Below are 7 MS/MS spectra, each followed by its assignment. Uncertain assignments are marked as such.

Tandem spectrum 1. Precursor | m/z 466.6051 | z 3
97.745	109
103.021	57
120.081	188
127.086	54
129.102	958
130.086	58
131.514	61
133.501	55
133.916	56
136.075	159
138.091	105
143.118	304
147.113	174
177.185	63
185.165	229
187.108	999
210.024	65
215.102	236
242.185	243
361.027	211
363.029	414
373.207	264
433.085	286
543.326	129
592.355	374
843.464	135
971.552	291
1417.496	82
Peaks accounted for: 187.108 y(3)++ | 129.102 y(1)-H2O | 592.355 y(10)++ | 971.552 y(8) | 373.207 y(3) | 215.102 b(2) | 147.113 y(1) | 843.464 y(7) | 130.086 y(1)-NH3
Rank 1: DVVIKNDLKPEK
Reliability: probable, 90%
Mods: none; Molecular formula: C62H108N16O20; Mass error: +0.6 ppm

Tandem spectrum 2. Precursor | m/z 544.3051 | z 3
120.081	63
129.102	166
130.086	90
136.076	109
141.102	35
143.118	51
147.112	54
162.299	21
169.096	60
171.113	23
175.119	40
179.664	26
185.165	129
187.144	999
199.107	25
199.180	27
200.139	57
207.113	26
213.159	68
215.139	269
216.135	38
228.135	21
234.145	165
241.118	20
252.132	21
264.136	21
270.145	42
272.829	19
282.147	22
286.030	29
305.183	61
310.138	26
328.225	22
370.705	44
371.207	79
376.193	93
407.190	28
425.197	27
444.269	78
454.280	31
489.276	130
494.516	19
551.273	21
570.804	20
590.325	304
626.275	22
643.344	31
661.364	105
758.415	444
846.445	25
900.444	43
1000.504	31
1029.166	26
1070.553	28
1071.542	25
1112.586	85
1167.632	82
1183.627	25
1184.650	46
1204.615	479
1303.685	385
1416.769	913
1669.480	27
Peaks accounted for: 187.144 a(2) | 1416.769 y(13) | 1204.615 y(11) | 1303.685 y(12) | 215.139 b(2) | 129.102 y(1)-H2O | 234.145 y(2) | 185.165 int. IV-CO | 130.086 y(1)-NH3 | 444.269 y(8)++ | 213.159 int. IV | 305.183 y(3) | 147.112 y(1) | 216.135 y(2)-H2O | 643.344 y(12)-H2O++ | 328.225 b(3)
Rank 1: TIIVSDDAREILASK
Reliability: secure, 99%
Mods: none; Molecular formula: C70H123N19O25; Mass error: -0.2 ppm

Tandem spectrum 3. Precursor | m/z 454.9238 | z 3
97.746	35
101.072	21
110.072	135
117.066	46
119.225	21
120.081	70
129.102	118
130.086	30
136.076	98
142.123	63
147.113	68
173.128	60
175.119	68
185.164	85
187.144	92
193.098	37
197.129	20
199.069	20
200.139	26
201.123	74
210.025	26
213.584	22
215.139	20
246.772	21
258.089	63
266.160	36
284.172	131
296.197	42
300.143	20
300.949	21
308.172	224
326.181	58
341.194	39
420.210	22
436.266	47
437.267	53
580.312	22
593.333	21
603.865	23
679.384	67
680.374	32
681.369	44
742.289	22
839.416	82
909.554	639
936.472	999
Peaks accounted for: 936.472 y(7) | 136.076 immonium Y | 187.144 a(2) | 839.416 y(6) | 175.119 y(1) | 679.384 y(5) | 296.197 b(3)-H2O | 580.312 y(4) | 420.210 y(6)++ | 197.129 b(2)-H2O | 215.139 b(2)
Rank 1: LTVIPC[+57.0215]VNYKR
Reliability: secure, 99%
Mods: carbamidomethylation on C6; Molecular formula: C61H103N17O16S; Mass error: +0.5 ppm

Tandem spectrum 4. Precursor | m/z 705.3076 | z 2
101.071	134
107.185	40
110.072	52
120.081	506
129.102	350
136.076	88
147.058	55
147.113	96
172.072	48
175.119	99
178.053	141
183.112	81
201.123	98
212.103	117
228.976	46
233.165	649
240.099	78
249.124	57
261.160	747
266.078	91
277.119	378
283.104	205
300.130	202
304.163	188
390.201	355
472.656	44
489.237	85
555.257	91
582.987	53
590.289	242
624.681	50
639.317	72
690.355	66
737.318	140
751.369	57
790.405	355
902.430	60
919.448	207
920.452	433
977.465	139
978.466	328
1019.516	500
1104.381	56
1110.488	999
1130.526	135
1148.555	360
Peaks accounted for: 1110.488 y(9) | 120.081 immonium F | 283.104 b(3)-NH3 | 300.130 b(3) | 304.163 y(2) | 737.318 y(6) | 101.071 immonium Q | 175.119 y(1) | 172.072 b(2)
Rank 1: NGQPFEGNFDER
Reliability: probable, 90%
Mods: none; Molecular formula: C60H84N18O22; Mass error: -0.1 ppm

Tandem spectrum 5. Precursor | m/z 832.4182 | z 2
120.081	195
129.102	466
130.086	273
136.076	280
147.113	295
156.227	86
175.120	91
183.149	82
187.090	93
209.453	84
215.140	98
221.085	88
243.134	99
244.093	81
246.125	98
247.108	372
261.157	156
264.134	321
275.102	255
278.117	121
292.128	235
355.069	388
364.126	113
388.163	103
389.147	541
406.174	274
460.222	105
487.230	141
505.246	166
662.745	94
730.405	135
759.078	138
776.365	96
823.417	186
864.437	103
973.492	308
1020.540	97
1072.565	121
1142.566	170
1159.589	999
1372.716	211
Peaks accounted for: 1159.589 y(10) | 389.147 b(3)-NH3 | 129.102 y(1)-H2O | 264.134 a(2) | 973.492 y(8) | 147.113 y(1) | 136.076 immonium Y | 406.174 b(3) | 130.086 y(1)-NH3 | 275.102 b(2)-NH3 | 292.128 b(2) | 1372.716 y(12) | 823.417 precursor-H2O++ | 1142.566 y(10)-NH3 | 505.246 b(4) | 261.157 y(2) | 487.230 b(4)-H2O | 730.405 y(6) | 1072.565 y(9) | 388.163 b(3)-H2O | 243.134 int. LE | 215.140 int. LE-CO | 244.093 int. QD
Rank 1: QYNVSVQDLENLNK
Reliability: secure, 99%
Mods: none; Molecular formula: C71H114N20O26; Mass error: +0.3 ppm

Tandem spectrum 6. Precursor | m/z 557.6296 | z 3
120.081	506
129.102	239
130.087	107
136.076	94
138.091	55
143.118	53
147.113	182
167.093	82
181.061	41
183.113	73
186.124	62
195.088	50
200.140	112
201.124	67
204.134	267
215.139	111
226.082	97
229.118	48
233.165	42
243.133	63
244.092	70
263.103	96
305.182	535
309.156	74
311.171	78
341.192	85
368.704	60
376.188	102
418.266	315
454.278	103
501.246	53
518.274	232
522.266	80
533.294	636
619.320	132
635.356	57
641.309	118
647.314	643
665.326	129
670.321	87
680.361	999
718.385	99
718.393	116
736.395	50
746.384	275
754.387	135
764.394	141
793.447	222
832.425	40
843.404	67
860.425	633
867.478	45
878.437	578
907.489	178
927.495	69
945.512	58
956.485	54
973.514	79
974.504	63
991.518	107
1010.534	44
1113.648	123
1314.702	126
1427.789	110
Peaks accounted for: 680.361 y(6) | 860.425 b(9)-H2O | 878.437 b(9) | 120.081 immonium F | 129.102 a(2) | 793.447 y(7) | 991.518 b(10) | 376.188 int. DFI | 136.076 immonium Y | 973.514 b(10)-H2O
Rank 1: VGTTGDFISLLGTAYR
Reliability: uncertain, 60%

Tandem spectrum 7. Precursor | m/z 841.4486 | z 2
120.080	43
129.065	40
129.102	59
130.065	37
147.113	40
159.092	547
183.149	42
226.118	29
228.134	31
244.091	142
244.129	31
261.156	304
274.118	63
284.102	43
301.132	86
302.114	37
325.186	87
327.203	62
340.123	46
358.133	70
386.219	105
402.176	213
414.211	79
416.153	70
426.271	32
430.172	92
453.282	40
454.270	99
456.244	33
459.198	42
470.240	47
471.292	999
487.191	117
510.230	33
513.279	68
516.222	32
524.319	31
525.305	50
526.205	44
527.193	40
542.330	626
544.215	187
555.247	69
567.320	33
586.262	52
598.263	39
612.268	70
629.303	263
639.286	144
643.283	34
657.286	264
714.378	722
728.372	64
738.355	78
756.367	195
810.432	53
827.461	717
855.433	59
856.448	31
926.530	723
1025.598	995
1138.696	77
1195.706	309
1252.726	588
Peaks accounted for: 471.292 y(4) | 1025.598 y(10) | 926.530 y(9) | 714.378 y(7) | 827.461 y(8) | 542.330 y(5) | 1252.726 y(13) | 159.092 immonium W | 1195.706 y(12) | 261.156 y(2) | 402.176 a(4) | 756.367 b(8) | 544.215 b(6) | 639.286 b(7)-H2O | 244.091 b(3) | 487.191 b(5) | 454.270 y(4)-NH3 | 430.172 b(4) | 325.186 int. PIN | 301.132 int. WGG | 414.211 int. WGGI | 738.355 b(8)-H2O | 416.153 int. GDWG | 728.372 a(8) | 274.118 int. DW-CO | 327.203 int. GGIV | 855.433 b(9) | 129.102 y(1)-H2O | 810.432 y(8)-NH3 | 525.305 y(5)-NH3 | 526.205 b(6)-H2O | 459.198 a(5) | 147.113 y(1) | 129.065 b(2) | 453.282 y(4)-H2O | 302.114 int. DW | 516.222 a(6) | 228.134 int. IN | 244.129 y(2)-NH3
Rank 1: AGDWGGIVVLGDAPINK
Reliability: secure, 99%
Mods: none; Molecular formula: C76H120N20O23; Mass error: -0.5 ppm

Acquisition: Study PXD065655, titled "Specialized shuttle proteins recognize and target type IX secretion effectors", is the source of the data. The specimen is from Flavobacterium johnsoniae. Digest: trypsin. Acquisition instrument: Q Exactive Plus. Multiply charged fragments may be listed at their singly charged m/z, since the data were charge-deconvoluted.